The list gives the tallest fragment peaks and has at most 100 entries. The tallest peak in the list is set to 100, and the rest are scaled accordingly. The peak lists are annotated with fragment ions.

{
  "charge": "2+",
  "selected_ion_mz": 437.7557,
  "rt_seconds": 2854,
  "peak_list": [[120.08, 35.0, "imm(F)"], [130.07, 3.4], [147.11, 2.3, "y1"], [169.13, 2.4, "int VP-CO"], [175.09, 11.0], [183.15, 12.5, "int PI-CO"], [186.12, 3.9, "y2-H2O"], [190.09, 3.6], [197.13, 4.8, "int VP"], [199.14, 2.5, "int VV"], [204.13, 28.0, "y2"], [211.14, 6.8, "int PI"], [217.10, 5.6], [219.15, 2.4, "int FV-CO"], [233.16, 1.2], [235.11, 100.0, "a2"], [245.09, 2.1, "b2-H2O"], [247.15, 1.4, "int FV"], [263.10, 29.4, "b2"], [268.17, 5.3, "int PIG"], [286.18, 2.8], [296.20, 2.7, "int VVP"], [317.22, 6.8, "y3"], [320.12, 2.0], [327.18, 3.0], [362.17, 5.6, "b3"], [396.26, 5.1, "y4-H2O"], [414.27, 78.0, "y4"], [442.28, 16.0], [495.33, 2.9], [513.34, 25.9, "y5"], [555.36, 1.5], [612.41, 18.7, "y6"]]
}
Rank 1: DFVVPIGK, very strong, 99%
Formula: C42H67N9O11
Monoisotopic mass: 873.4960 Da
Backbone bonds with an ion: 6 of 7
Order taken from the database: D1-F2

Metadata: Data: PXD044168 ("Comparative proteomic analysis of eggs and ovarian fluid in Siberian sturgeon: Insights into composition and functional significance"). The sample analysed here came from Acipenser baerii. The peptides result from digestion with trypsin. Which instrument? Orbitrap Exploris 480.